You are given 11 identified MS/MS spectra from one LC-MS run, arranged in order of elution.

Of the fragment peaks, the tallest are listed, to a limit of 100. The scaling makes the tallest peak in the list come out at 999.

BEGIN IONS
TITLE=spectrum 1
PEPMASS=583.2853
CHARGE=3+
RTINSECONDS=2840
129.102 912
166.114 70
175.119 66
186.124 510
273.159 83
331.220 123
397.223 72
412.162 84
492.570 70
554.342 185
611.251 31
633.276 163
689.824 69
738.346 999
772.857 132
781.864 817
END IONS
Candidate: GKSPIC[+57.0215]GNSIC[+57.0215]QDRR
Match confidence: strong, 90%
Modified residues: carbamidomethylation on C6 and carbamidomethylation on C11
Monoisotopic mass: 1746.8254 Da
Species: Pseudomonas putida
Neutral mass: 1746.834 Da
Fragment annotation:
- 166.11: y2^2
- 175.12: y1
- 186.12: b2
- 273.16: b3
- 331.22: y2
- 492.57: y12^3
- 633.28: y10^2
- 689.82: y11^2
- 738.35: y12^2
- 772.86: y13-18^2
- 781.86: y13^2

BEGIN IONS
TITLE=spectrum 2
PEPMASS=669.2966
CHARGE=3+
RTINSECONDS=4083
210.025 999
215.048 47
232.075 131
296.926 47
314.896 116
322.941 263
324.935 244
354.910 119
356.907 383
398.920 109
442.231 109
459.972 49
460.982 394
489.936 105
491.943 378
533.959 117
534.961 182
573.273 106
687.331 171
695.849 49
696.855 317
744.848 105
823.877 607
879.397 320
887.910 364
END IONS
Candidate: AC[+57.0215]QSADIDFDGREAHSAR
Match confidence: strong, 90%
Modified residues: carbamidomethylation on C2
Monoisotopic mass: 2004.8708 Da
Species: Pseudomonas putida
Neutral mass: 2004.868 Da
Fragment annotation:
- 232.08: b2
- 442.23: y8^2
- 573.27: y10^2
- 687.33: y12^2
- 744.85: y13^2
- 823.88: y15^2
- 879.40: y16-17^2
- 887.91: y16^2

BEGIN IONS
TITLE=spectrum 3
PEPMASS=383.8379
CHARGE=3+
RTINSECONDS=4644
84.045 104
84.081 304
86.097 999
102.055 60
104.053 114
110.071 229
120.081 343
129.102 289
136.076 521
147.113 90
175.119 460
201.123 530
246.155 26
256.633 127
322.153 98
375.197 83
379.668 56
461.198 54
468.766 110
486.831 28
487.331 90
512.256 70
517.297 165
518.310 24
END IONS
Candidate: DLYDMHEAR
Match confidence: very strong, 99%
Modified residues: none
Monoisotopic mass: 1148.4921 Da
Species: Pseudomonas putida
Neutral mass: 1148.492 Da
Fragment annotation:
- 84.05: imm. E-18
- 86.10: imm. L/I
- 102.06: imm. E
- 104.05: imm. M
- 110.07: imm. H
- 136.08: imm. Y
- 175.12: y1
- 201.12: a2
- 246.16: y2
- 256.63: y4^2
- 322.15: y5^2
- 375.20: y3
- 379.67: y6^2
- 461.20: y7^2
- 512.26: y4

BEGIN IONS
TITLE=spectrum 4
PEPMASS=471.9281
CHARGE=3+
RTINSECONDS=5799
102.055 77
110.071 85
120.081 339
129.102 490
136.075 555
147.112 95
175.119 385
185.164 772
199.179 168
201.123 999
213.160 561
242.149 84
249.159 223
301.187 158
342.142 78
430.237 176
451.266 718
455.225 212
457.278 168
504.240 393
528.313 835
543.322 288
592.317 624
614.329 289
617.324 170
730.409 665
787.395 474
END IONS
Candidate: RVSSLEDVAGVGPK
Match confidence: very strong, 99%
Modified residues: none
Monoisotopic mass: 1412.7623 Da
Species: Pseudomonas putida
Neutral mass: 1412.762 Da
Fragment annotation:
- 102.06: imm. E
- 120.08: b2-17^2
- 129.10: y1-18
- 147.11: y1
- 301.19: y3
- 430.24: b4
- 457.28: y5
- 528.31: y6
- 543.32: b5
- 787.40: b7

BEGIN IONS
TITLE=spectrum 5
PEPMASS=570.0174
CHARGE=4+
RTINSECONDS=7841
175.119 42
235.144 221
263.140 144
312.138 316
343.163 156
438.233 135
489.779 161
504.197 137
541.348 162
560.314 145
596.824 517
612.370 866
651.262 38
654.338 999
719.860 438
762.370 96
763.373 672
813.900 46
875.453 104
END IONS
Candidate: GGHHDFTSMDVDRYVGSQLR
Match confidence: strong, 90%
Modified residues: none
Monoisotopic mass: 2276.0393 Da
Species: Pseudomonas putida
Neutral mass: 2276.040 Da
Fragment annotation:
- 175.12: y1
- 235.14: internal YV-28
- 263.14: internal YV
- 489.78: y8^2
- 504.20: b5
- 560.31: y5
- 596.82: y10^2
- 651.26: b6
- 654.34: y11^2
- 719.86: y12^2
- 763.37: y13^2
- 813.90: y14^2

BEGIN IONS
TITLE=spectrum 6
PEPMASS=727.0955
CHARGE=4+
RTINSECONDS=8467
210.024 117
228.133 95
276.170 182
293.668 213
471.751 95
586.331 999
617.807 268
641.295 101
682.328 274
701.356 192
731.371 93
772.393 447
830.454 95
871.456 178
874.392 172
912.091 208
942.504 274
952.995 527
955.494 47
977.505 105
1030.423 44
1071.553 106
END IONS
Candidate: TALNNADHSYDLNIEYEAVADPKEGR
Match confidence: strong, 90%
Modified residues: none
Monoisotopic mass: 2904.3526 Da
Species: Pseudomonas putida
Neutral mass: 2904.353 Da
Fragment annotation:
- 228.13: internal LN
- 293.67: y5^2
- 471.75: y9^2
- 586.33: y5
- 617.81: y11^2
- 682.33: y12^2
- 701.36: y6
- 772.39: y7
- 871.46: y8
- 942.50: y9

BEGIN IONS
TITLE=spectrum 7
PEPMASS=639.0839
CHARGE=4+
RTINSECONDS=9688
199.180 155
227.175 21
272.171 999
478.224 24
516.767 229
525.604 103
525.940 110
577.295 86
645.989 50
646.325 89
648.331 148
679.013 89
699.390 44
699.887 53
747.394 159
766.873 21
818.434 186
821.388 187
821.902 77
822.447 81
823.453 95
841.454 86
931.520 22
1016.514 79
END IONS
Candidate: TTANLSSHVLPDEKEIAVAVESSR
Match confidence: strong, 90%
Modified residues: none
Monoisotopic mass: 2552.3082 Da
Species: Pseudomonas putida
Neutral mass: 2552.306 Da
Fragment annotation:
- 478.22: y4
- 577.30: y5
- 648.33: y6
- 747.39: y7
- 818.43: y8
- 931.52: y9

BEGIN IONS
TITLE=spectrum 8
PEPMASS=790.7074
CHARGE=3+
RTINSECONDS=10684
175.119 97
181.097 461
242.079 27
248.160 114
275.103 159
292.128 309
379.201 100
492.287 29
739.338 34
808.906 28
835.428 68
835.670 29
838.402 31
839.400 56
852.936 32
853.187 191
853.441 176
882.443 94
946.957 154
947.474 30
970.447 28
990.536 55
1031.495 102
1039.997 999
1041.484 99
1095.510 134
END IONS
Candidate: YQGEEFSGRFDANTYLLMTK
Match confidence: strong, 90%
Modified residues: none
Monoisotopic mass: 2369.0998 Da
Species: Pseudomonas putida
Neutral mass: 2369.100 Da
Fragment annotation:
- 181.10: y3-18^2
- 248.16: y2
- 275.10: b2-17
- 292.13: b2
- 379.20: y3
- 492.29: y4
- 808.91: y14^2
- 882.44: y15^2
- 946.96: y16^2
- 1031.50: y18-17^2
- 1040.00: y18^2
- 1095.51: y19-17^2

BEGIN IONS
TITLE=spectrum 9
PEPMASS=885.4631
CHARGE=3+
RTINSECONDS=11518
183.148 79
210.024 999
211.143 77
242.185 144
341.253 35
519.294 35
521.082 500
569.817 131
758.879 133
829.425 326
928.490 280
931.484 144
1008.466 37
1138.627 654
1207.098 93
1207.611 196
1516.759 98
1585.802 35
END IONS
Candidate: LKVNAAFHSFGGGTEPIVFYC[+57.0215]VIK
Match confidence: strong, 90%
Modified residues: carbamidomethylation on C21
Monoisotopic mass: 2653.3727 Da
Species: Pseudomonas putida
Neutral mass: 2653.367 Da
Fragment annotation:
- 183.15: internal PI-28
- 211.14: internal PI
- 242.19: b2
- 341.25: b3
- 519.29: y4
- 569.82: y9^2
- 758.88: b15^2
- 829.43: y6
- 928.49: y7
- 1138.63: y9
- 1207.10: y22^2
- 1516.76: b15

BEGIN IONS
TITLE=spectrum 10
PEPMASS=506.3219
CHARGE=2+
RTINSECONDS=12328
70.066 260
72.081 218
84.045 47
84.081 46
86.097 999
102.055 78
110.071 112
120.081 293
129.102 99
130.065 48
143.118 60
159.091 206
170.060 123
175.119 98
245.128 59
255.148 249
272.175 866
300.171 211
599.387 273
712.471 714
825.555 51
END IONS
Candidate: WIITLLPR
Match confidence: very strong, 99%
Modified residues: none
Monoisotopic mass: 1010.6277 Da
Species: Pseudomonas putida
Neutral mass: 1010.629 Da
Fragment annotation:
- 70.07: imm. P
- 86.10: imm. L/I
- 159.09: imm. W
- 175.12: y1
- 255.15: y2-17
- 272.18: y2
- 300.17: b2
- 599.39: y5
- 712.47: y6
- 825.56: y7

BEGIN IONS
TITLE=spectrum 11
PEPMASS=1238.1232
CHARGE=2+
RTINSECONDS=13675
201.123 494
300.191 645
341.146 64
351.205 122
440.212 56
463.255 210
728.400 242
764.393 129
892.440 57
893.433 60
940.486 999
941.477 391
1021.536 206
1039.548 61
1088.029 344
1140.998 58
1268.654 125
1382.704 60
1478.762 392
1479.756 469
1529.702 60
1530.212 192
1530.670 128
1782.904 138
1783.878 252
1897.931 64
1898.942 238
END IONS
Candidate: SLTYLDGTELDFVKEGLNEGFK
Match confidence: strong, 90%
Modified residues: none
Monoisotopic mass: 2474.2217 Da
Species: Pseudomonas putida
Neutral mass: 2474.232 Da
Fragment annotation:
- 201.12: b2
- 351.21: y3
- 764.39: y7
- 893.43: y8
- 941.48: b17^2
- 1021.54: y9
- 1382.70: y12
- 1478.76: y13-17
- 1479.76: y13-17 13C
- 1782.90: y16
- 1897.93: y17

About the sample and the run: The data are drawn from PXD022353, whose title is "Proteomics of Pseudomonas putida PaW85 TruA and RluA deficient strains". Sample: Pseudomonas putida KT2440. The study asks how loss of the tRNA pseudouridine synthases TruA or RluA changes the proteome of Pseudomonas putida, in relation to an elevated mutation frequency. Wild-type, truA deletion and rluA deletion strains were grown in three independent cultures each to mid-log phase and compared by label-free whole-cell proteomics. The sample: strain: PaW85 (KT2440 isogenic); material: whole cells; genotype: truA deletion; medium: M9 glucose + casamino acids; time: mid-log phase. Digested with trypsin. Instrument of acquisition: LTQ Orbitrap XL.